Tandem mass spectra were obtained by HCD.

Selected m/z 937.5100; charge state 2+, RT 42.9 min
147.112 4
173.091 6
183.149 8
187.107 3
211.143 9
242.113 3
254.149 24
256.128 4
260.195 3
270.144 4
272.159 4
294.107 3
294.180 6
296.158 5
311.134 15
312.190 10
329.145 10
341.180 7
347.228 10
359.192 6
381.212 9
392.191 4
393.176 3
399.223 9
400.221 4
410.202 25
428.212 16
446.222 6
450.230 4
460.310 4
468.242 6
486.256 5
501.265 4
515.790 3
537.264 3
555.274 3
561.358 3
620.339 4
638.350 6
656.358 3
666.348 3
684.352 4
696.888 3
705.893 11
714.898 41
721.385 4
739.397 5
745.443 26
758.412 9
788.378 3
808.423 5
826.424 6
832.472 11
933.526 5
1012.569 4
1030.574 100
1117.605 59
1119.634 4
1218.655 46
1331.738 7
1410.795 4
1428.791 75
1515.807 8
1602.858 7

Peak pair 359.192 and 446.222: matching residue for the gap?
The peaks are 87.030 apart, matching serine (S) with residue mass 87.032.

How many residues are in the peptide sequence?
Number of residues: 19.

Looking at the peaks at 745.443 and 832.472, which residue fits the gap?
The two peaks differ by 87.029; this matches serine (S), residue mass 87.032.

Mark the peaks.
147.11: y1; 260.20: y2; 347.23: y3; 460.31: y4; 561.36: y5; 745.44: y7; 832.47: y8; 933.53: y9; 1030.57: y10; 515.79: y10(2+); 1117.61: y11; 1218.66: y12; 1331.74: y13; 1428.79: y14; 714.90: y14(2+); 1515.81: y15; 758.41: y15(2+); 1602.86: y16; 173.09: b2; 272.16: b3; 359.19: b4; 446.22: b5; 656.36: b7; 1012.57: y10-H2O; 705.89: y14-H2O(2+); 254.15: b3-H2O; 341.18: b4-H2O; 428.21: b5-H2O; 638.35: b7-H2O; 739.40: b8-H2O; 826.42: b9-H2O; 183.15: internal PL-CO; 187.11: internal VS; 211.14: internal PL; 294.18: internal PLT-H2O; 312.19: internal PLT; 399.22: internal SPLT; 486.26: internal PSTLS

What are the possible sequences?
ATVSSPLTSPTSPSTLSLK 99%

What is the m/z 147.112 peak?
The ion y1 accounts for m/z 147.112: the last residue (K), charge 1+.